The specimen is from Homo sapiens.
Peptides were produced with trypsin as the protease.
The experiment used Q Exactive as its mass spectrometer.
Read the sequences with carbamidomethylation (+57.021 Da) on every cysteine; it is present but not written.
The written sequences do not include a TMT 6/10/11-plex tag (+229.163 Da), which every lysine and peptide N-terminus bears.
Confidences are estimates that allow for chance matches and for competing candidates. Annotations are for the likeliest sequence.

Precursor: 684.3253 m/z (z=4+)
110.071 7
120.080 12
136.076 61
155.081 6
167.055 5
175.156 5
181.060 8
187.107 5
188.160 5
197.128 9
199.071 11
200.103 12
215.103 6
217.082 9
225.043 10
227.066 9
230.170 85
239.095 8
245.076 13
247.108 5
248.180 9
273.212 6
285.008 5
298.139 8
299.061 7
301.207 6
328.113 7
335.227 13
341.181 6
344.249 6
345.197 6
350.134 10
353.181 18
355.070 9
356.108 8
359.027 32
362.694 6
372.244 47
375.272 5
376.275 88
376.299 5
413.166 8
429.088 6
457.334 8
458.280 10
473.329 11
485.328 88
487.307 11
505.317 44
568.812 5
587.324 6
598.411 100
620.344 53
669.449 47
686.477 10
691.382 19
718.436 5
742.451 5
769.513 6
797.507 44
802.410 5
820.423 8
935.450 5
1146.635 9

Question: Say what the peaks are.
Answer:
* 376.275 = y1
* 505.317 = y2
* 620.344 = y3
* 691.382 = y4
* 820.423 = y5
* 935.450 = y6
* 301.207 = b1
* 372.244 = b2
* 485.328 = b3
* 598.411 = b4
* 669.449 = b5
* 797.507 = b6
* 1146.635 = b9
* 487.307 = y2-H2O
* 802.410 = y5-H2O
* 273.212 = a1
* 344.249 = a2
* 457.334 = a3
* 769.513 = a6
* 187.107 = internal DV-CO
* 200.103 = internal AQ
* 215.103 = internal DV
* 217.082 = internal DE-CO
* 227.066 = internal DE-H2O
* 245.076 = internal DE
* 350.134 = internal YAD
* 136.076 = imm Y
* 230.170 = tag ion

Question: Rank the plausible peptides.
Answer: AALLAQYADVT[Phospho]DEEDEADEK - 90%; AALLAQY[Phospho]ADVTDEEDEADEK - 5%
Too few site-determining ions to place the modification firmly.